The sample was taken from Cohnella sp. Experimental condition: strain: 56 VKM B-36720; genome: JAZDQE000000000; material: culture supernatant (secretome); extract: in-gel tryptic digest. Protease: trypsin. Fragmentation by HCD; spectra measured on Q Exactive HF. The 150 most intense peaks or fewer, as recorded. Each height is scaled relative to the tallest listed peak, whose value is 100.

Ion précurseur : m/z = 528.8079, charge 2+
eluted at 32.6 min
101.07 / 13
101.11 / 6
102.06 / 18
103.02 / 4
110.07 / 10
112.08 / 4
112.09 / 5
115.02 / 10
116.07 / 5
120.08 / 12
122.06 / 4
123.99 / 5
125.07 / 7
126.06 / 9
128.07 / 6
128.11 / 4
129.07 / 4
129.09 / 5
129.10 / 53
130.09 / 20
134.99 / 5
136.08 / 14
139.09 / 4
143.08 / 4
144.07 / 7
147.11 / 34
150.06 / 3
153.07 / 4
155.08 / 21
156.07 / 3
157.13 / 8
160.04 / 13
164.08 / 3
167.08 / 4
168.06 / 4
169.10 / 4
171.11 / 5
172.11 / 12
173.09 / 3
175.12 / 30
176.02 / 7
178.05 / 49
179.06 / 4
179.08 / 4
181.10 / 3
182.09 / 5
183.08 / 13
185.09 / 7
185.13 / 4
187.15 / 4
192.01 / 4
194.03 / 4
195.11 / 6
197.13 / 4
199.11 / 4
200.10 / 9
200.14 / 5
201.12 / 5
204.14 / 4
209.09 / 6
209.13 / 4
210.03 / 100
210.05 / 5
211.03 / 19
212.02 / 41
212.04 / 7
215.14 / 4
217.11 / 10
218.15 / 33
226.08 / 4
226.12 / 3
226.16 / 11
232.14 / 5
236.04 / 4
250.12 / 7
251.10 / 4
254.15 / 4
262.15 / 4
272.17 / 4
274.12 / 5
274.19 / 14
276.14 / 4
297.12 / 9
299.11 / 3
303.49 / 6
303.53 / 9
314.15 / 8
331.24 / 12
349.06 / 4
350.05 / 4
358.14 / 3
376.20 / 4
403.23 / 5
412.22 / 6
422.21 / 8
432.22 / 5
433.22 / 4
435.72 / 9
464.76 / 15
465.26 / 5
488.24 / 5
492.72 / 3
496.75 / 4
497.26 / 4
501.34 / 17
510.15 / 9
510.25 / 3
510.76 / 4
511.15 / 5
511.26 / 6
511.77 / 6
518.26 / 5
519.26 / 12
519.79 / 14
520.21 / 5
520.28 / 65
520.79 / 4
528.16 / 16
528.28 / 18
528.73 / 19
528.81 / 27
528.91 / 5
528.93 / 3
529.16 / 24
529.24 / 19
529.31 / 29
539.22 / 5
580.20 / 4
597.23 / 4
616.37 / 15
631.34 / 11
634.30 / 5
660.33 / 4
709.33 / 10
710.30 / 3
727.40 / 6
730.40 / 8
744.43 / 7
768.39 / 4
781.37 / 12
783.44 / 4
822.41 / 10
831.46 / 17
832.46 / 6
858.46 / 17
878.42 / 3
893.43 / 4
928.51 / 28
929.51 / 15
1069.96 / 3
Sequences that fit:
#1 KPTVIDEVR | moderate, 65%
#2 KPTVLDEVR | very weak, 30%
Fragment annotation (best match):
- 175.12: y1
- 274.19: y2
- 403.23: y3
- 518.26: y4
- 631.34: y5
- 831.46: y7
- 928.51: y8
- 464.76: y8^2
- 226.16: b2
- 209.13: b2-NH3
- 101.11: a1
- 528.81: parent^2
- 102.06: imm E
- 112.09: imm R-NH3
- 465.26: y8^2 iso1
- 929.51: y8 iso1
Probable second peptide in the scan: QANQDGLLAK, 2+, precursor 529.29. Ions: y1 147.11, b2 200.10, y2 218.15, b3 314.15, y3 331.24, y5 501.34, y6 616.37, y7 744.43